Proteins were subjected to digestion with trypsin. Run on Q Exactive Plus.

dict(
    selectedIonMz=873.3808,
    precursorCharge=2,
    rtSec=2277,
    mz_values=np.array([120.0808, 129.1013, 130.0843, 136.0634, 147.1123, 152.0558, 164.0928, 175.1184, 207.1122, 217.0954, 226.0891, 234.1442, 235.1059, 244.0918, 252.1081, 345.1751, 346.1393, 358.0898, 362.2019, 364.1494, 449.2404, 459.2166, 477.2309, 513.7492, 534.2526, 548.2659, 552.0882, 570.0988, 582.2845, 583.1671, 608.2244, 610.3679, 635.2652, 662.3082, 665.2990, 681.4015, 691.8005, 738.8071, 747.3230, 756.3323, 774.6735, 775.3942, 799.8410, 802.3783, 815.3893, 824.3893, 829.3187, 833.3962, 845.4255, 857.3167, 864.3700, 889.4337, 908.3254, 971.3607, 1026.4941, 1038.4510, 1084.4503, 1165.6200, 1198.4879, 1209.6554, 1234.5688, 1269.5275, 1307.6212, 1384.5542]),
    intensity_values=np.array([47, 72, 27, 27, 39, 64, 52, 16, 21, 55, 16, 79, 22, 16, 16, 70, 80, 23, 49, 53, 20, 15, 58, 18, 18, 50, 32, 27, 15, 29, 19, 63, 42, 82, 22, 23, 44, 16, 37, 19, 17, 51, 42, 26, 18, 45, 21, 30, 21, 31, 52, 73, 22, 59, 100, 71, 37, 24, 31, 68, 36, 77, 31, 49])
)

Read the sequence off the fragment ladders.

Precursor record: m/z 873.3808 | charge 2+ | neutral mass 1744.747 Da.

Beginning at water plus a proton (19.018), read the y ions from the C-terminus:
y1 147.1123: +128.0945 = K
y2 234.1442: +87.0319 = S
y3 362.2019: +128.0577 = Q
y 548.2659: +186.0640 = a gap that could be W, or A + D, or E + G
y 662.3082: +114.0423 = N
y 775.3942: +113.0860 = L/I
y 889.4337: +114.0395 = N
y 1026.4941: +137.0604 = H
From the last y ion up to MH+: 719.26 = a gap, not read here

b series, read from the N-terminus, starting from a proton (1.007):
b2 235.1059: +234.0986 = a gap that could be A + Y, or F + S, or H + P
b3 364.1494: +129.0435 = E
b4 477.2309: +113.0815 = L/I
b 857.3167: +380.0858 = a gap, not read here
b 971.3607: +114.0440 = N
b 1084.4503: +113.0896 = L/I
b 1198.4879: +114.0376 = N
b 1269.5275: +71.0396 = A
b 1384.5542: +115.0267 = D
How far from the last b ion to MH+ minus water? 343.19 = a gap, not read here

Given the precursor mass, the b ion at 477.2309 and the y ion at 1026.4941 break bonds that are 243.04 apart: Y(+79.97)

These steps get as far as [234.0986 Da]ELY[Phospho]HNLNADQSK, leaving the gaps open. Any L could be I.

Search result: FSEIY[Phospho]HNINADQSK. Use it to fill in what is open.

- FS: calculated 234.100, observed 234.0986
Whole peptide: calculated 1744.746 Da, measured 1744.747.

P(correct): 0.99
Labelled peaks:
ion	m/z
y1	147.11
y2	234.14
y3	362.20
y5	548.27
y6	662.31
y7	775.39
y8	889.43
y9	1026.49
y9²⁺	513.75
y11²⁺	691.80
y12²⁺	756.33
y13²⁺	799.84
b2	235.11
b3	364.15
b4	477.23
b6	857.32
b7	971.36
b8	1084.45
b9	1198.49
b10	1269.53
b10²⁺	635.27
b11	1384.55
y1-H2O	129.10
y1-NH3	130.08
y3-NH3	345.18
y12-H2O²⁺	747.32
b2-H2O	217.10
b3-H2O	346.14
b4-H2O	459.22
a2	207.11
a4	449.24
p-H3PO4²⁺	824.39
p-H2O²⁺	864.37
int DQ	244.09
int HN	252.11
int IY[Phospho]HN	608.22
immonium F	120.08